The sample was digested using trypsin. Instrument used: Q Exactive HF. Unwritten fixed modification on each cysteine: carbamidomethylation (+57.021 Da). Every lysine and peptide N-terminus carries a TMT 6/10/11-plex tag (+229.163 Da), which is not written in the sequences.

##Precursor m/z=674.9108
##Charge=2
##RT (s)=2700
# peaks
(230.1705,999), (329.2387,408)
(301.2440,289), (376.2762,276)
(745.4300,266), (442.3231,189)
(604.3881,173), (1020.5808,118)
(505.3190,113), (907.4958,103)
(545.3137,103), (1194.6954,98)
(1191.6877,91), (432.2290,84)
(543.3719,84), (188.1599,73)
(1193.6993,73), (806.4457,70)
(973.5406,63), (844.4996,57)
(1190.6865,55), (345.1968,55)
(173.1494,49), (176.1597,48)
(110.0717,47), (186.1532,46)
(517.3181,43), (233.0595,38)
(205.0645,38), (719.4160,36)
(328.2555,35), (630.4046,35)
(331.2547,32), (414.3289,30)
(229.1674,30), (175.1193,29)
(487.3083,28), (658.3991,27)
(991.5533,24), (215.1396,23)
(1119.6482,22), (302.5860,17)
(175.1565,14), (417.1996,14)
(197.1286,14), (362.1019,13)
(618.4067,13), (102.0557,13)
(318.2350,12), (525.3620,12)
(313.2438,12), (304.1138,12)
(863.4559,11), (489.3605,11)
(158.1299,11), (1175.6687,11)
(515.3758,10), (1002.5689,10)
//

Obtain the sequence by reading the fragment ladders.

The precursor sits at m/z 674.9108 with charge 2+, so the neutral mass is 1347.807 Da.

y ions in order from the C-terminus, measured from water plus a proton (19.018):
y1 376.2762: +357.2584 = K(+229.16)
y2 505.3190: +129.0428 = E
y3 604.3881: +99.0691 = V
y4 719.4160: +115.0279 = D
y5 806.4457: +87.0297 = S
y6 907.4958: +101.0501 = T
y7 1020.5808: +113.0850 = L/I
Difference between MH+ and the last y ion: 328.23 = V with the terminal +229.16

b ions: N-terminus first, starting mass one proton (1.007):
b1 329.2387: +328.2314 = V with the terminal +229.16
b2 442.3231: +113.0844 = L/I
b3 543.3719: +101.0488 = T
b4 630.4046: +87.0327 = S
b5 745.4300: +115.0254 = D
b6 844.4996: +99.0696 = V
b7 973.5406: +129.0410 = E
MH+ minus water minus the last b ion: 357.26 = K(+229.16)

Peptide: VLTSDVEK | calculated mass: 1347.802 Da. Note that the steps do not separate L from I.

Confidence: 99%
Peak identities: immonium E 102.0557, int(LT-H2O) 197.1286, int(LT) 215.1396, intact tag 230.1705, a1 301.2440, int(TSD) 304.1138, b1 329.2387, y1 376.2762, a2 414.3289, int(LTSD) 417.1996, b2 442.3231, y2-H2O 487.3083, y2 505.3190, a3 515.3758, b3-H2O 525.3620, b3 543.3719, y3 604.3881, b4 630.4046, y4 719.4160, b5 745.4300, y5 806.4457, b6 844.4996, y6 907.4958, b7 973.5406, y7-H2O 1002.5689, y7 1020.5808